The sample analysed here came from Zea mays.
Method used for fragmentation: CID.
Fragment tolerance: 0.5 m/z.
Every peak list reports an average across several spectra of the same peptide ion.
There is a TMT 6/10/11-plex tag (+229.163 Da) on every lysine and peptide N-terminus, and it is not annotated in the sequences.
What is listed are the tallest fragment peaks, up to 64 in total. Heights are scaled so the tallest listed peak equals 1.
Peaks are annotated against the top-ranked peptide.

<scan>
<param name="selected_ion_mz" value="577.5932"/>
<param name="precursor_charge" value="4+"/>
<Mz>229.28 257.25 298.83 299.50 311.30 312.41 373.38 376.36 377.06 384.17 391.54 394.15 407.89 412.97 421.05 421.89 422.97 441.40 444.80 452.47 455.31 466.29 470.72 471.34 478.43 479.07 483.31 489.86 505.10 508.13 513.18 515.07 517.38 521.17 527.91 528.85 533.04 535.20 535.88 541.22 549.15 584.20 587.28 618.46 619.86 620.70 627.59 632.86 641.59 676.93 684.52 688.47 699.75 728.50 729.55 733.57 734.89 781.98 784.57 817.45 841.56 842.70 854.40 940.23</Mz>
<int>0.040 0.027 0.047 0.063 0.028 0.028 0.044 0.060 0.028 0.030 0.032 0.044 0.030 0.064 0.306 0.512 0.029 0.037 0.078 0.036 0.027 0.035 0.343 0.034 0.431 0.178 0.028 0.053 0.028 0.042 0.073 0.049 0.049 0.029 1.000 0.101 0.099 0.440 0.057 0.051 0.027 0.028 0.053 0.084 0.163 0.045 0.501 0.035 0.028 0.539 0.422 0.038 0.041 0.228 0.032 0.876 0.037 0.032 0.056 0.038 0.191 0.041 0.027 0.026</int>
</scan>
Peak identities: 376.36 (y(1) +K) | 421.89 (y(5)++) | 478.43 (y(6)++ +L) | 619.86 (y(9)++ +AIV) | 684.52 (y(10)++ +E) | 471.34 (b(2) +QI) | 728.50 (b(4) +QE) | 841.56 (b(5) +L) | 627.59 (b(9)++) | 676.93 (b(10)++ +V) | 733.57 (b(11)++ +L) | 618.46 (b(9)-H2O++) | 729.55 (b(4) 13C)
Putative peptide: QIQELVEAIVLPMTHK, 0.99
Share of listed intensity explained: 49%
Bond coverage: 9 of 15
Residues the ladder does not order: Q1-I2, Q3-E4, A8-I9, P12-H15